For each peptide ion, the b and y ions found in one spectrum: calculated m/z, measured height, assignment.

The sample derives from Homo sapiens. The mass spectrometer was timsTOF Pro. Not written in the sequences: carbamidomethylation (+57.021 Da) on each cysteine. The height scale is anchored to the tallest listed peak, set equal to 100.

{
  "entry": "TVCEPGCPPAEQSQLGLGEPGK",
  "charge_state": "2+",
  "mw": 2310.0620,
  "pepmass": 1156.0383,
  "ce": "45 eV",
  "mass": [301.187, 361.154, 430.230, 487.251, 490.197, 600.335, 644.271, 657.357, 770.441, 804.302, 898.499, 901.354, 985.531, 1069.444, 1113.590, 1198.487, 1242.632, 1313.670, 1326.545, 1507.775, 1541.636, 1654.720],
  "h": [88, 15, 18, 72, 71, 15, 38, 28, 17, 100, 6, 20, 32, 49, 32, 17, 30, 23, 30, 32, 22, 8],
  "label": ["y3", "b3", "y4", "y5", "b4", "y6", "b6", "y7", "y8", "b7", "y9", "b8", "y10", "b10", "y11", "b11", "y12", "y13", "b12", "y15", "b14", "b15"]
}

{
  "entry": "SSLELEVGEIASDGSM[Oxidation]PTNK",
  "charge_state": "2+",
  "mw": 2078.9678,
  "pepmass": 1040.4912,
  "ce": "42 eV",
  "mass": [362.203, 417.198, 459.256, 659.325, 750.345, 758.393, 944.457, 952.404, 1023.441, 1057.541, 1128.578, 1215.610, 1322.589],
  "h": [100, 32, 76, 34, 46, 23, 52, 38, 68, 19, 25, 29, 23],
  "label": ["y3", "b4", "y4", "b6", "y7", "b7", "b9", "y9", "y10", "b10", "b11", "b12", "y13"]
}

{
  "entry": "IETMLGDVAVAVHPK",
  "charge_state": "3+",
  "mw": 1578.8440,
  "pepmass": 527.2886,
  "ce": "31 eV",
  "mass": [243.134, 244.166, 325.703, 344.182, 381.224, 475.222, 480.293, 551.330, 553.322, 588.306, 618.842, 645.328, 650.398, 721.436, 760.355, 820.504, 859.423, 935.531, 992.552, 1105.636],
  "h": [40, 33, 21, 27, 74, 34, 18, 100, 37, 27, 53, 10, 70, 61, 27, 21, 15, 9, 23, 24],
  "label": ["b2", "y2", "y6(2+)", "b3", "y3", "b4", "y4", "y5", "y11(2+)", "b5", "y12(2+)", "b6", "y6", "y7", "b7", "y8", "b8", "y9", "y10", "y11"]
}

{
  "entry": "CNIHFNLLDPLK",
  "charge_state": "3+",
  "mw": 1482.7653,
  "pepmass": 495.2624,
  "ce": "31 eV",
  "mass": [260.197, 275.081, 336.650, 357.250, 388.165, 393.671, 472.277, 525.224, 548.811, 585.361, 672.292, 698.445, 786.335, 1096.615],
  "h": [39, 43, 23, 100, 81, 23, 67, 69, 60, 21, 8, 42, 31, 8],
  "label": ["y2", "b2", "b5(2+)", "y3", "b3", "b6(2+)", "y4", "b4", "y9(2+)", "y5", "b5", "y6", "b6", "y9"]
}

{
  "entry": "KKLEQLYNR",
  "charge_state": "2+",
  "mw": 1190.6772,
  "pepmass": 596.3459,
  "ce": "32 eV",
  "mass": [257.197, 289.162, 370.281, 452.225, 499.324, 565.309, 627.382, 693.368, 740.466, 822.410, 903.530, 935.495, 1017.573, 1063.589],
  "h": [51, 69, 58, 19, 29, 25, 13, 60, 24, 42, 29, 100, 20, 45],
  "label": ["b2", "y2", "b3", "y3", "b4", "y4", "b5", "y5", "b6", "y6", "b7", "y7", "b8", "y8"]
}

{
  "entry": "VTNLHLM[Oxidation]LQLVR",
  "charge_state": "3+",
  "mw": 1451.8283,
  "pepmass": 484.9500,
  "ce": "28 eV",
  "mass": [274.187, 339.700, 387.271, 513.300, 515.330, 569.842, 626.863, 628.414, 677.387, 678.393, 775.449, 888.534, 1025.592],
  "h": [61, 29, 16, 37, 32, 66, 59, 70, 100, 70, 34, 66, 25],
  "label": ["y2", "b6(2+)", "y3", "y8(2+)", "y4", "y9(2+)", "y10(2+)", "y5", "y11(2+)", "b6", "y6", "y7", "y8"]
}

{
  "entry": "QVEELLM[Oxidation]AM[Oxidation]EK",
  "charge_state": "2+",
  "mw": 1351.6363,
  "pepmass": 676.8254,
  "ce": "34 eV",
  "mass": [276.155, 357.177, 423.191, 486.219, 494.228, 599.304, 641.263, 712.388, 754.347, 867.431, 996.474, 1125.517],
  "h": [81, 46, 46, 51, 100, 41, 13, 13, 60, 99, 37, 39],
  "label": ["y2", "b3", "y3", "b4", "y4", "b5", "y5", "b6", "y6", "y7", "y8", "y9"]
}

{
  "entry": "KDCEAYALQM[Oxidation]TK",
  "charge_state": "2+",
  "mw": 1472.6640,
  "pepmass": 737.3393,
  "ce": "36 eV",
  "mass": [244.129, 248.160, 395.196, 404.160, 523.254, 533.202, 604.240, 636.339, 707.376, 767.303, 838.340, 870.439, 941.476, 951.424, 1070.519, 1079.483, 1226.518, 1230.549, 1345.576],
  "h": [55, 52, 50, 35, 49, 46, 95, 100, 84, 73, 30, 37, 52, 35, 8, 11, 34, 8, 9],
  "label": ["b2", "y2", "y3", "b3", "y4", "b4", "b5", "y5", "y6", "b6", "b7", "y7", "y8", "b8", "y9", "b9", "b10", "y10", "y11"]
}